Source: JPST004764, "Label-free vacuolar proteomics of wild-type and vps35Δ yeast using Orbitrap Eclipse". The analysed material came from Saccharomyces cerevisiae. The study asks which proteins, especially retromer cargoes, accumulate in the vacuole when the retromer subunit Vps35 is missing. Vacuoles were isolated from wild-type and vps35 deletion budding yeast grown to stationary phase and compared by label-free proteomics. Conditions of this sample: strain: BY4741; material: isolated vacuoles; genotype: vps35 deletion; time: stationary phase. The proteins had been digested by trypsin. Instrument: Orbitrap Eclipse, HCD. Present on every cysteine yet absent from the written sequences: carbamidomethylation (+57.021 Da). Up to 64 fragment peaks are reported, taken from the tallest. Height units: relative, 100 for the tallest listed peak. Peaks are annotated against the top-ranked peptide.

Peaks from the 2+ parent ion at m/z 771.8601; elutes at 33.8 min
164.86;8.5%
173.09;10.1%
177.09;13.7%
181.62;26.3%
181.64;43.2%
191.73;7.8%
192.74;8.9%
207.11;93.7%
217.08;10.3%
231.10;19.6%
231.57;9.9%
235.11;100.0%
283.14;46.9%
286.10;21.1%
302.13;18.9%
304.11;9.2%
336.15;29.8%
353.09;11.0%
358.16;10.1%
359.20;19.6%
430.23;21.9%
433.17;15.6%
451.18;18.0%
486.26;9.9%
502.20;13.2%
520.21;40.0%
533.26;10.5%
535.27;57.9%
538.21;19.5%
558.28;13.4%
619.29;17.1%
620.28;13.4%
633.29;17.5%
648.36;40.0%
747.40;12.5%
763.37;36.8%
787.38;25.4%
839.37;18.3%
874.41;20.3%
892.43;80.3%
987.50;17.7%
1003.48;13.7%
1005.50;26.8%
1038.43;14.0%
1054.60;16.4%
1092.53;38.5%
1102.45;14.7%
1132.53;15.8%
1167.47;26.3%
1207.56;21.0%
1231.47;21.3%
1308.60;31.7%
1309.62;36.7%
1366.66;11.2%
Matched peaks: 177.09 (y2 +AS), 535.27 (y5 +KTE), 648.36 (y6 +L), 763.37 (y7 +D), 892.43 (y8 +E), 1005.50 (y9 +I), 1092.53 (y10 +S), 1207.56 (y11 +D), 1308.60 (y12 +T), 235.11 (b2 +YA), 336.15 (b3 +T), 451.18 (b4 +D), 538.21 (b5 +S), 619.29 (b11(2+)), 1366.66 (b12 +E), 874.41 (y8-H2O), 987.50 (y9-H2O), 433.17 (b4-H2O), 520.21 (b5-H2O), 633.29 (b6-H2O), 207.11 (a2), 173.09 (int(AT)), 217.08 (int(TD)), 231.10 (int(TE)), 286.10 (int(TDS-H2O)), 302.13 (int(TEA)), 304.11 (int(TDS)), 358.16 (int(IED)), 430.23 (int(KTEA))
Leading candidate: YATDSIEDLKTEAS (99%)
Formula: C65H103N15O28; Calculated mass: 1541.7097 Da; Mass error: -2.6 ppm; Intensity explained: 65%; Backbone bonds with an ion: 10 of 13; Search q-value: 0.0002; Protein match: Meiotic sister chromatid recombination protein 1 (MSC1, Q03104); Cleavage: one end was not made by the enzyme; Order not shown by the fragments: Y1-A2, K10-T11, A13-S14